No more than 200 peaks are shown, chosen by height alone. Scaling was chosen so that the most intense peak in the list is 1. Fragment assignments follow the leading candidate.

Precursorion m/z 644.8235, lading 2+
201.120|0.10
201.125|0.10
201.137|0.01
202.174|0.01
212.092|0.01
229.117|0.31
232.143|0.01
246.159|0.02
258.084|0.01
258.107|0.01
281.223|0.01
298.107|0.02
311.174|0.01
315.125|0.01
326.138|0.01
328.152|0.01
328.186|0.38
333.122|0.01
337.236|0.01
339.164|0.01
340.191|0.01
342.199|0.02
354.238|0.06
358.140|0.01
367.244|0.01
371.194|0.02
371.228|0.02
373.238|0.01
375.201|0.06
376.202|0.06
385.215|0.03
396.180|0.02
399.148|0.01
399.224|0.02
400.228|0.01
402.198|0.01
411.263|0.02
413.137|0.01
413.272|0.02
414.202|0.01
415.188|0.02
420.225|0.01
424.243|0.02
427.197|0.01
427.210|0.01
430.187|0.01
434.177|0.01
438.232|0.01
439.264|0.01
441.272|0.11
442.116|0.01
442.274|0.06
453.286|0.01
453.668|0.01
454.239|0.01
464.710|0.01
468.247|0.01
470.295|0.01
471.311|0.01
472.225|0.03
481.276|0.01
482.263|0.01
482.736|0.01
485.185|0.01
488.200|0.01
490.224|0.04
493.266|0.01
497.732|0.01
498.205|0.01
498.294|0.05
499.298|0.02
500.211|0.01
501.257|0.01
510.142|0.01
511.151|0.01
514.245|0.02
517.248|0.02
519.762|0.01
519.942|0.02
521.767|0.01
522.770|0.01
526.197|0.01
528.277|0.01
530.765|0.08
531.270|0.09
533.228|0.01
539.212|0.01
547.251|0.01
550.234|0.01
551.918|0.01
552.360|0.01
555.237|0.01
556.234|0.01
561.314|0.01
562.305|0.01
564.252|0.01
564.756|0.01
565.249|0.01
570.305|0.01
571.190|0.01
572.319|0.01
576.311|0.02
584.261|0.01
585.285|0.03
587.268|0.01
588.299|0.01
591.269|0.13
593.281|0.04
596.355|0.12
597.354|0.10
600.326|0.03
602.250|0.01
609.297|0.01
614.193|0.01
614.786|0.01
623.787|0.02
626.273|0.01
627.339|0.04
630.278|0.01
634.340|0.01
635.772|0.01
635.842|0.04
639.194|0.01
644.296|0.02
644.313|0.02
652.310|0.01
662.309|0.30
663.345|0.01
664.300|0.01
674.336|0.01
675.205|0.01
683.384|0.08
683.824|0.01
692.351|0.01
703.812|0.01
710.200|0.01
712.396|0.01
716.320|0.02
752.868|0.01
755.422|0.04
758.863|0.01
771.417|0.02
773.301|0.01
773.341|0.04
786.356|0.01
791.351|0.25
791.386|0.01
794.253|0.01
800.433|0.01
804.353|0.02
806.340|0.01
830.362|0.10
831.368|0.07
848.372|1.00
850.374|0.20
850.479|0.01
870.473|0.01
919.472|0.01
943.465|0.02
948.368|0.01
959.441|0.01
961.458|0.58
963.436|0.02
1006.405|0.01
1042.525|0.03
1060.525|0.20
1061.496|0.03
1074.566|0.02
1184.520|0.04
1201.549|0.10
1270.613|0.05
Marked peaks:
y2 +AR: 246.159
y3 +E: 375.201
y4 +D: 490.224
y5 +T: 591.269
y6 +A: 662.309
y7 +E: 791.351
y7^2: 396.180
y8 +G: 848.372
y9 +L: 961.458
y10 +V: 1060.525
y10^2: 530.765
b2 +DI: 229.117
b3 +V: 328.186
b4 +L: 441.272
b5 +G: 498.294
b6 +E: 627.339
y7-H2O: 773.341
y8-H2O: 830.362
y9-H2O^2: 472.225
y10-H2O: 1042.525
a2: 201.125
a4: 413.272
a5: 470.295
int(GEA): 258.107
int(LGEA): 371.194
int(VLGE): 399.224
int(VLGE) iso1: 400.228
b4 iso1: 442.274
b5 iso1: 499.298
y10^2 iso1: 531.270
y8-H2O iso1: 831.368
Shortlist:
  DIVLGEATDEAR | confident, 99%
PTMs: none | Formula: C53H89N15O22 | Theoretical neutral mass: 1287.6307 Da | Precursor error: +1.4 ppm | Explained intensity: 61% | Backbone bonds with an ion: 9 of 11 | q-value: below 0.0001 | Protein match: RNA-binding protein, YlxR family (CCNA_00042, A0A0H3C2L2) | Position in protein: 19-30 | Organism: Caulobacter vibrioides | Order not fixed by the main ion series: D1-I2, A11-R12

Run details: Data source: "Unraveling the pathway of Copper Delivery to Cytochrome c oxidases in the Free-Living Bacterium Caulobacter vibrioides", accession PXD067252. Sample species: Caulobacter vibrioides NA1000. Sample conditions: strain: NA1000; material: whole cells. Enzyme: trypsin. The spectra were recorded on timsTOF Pro.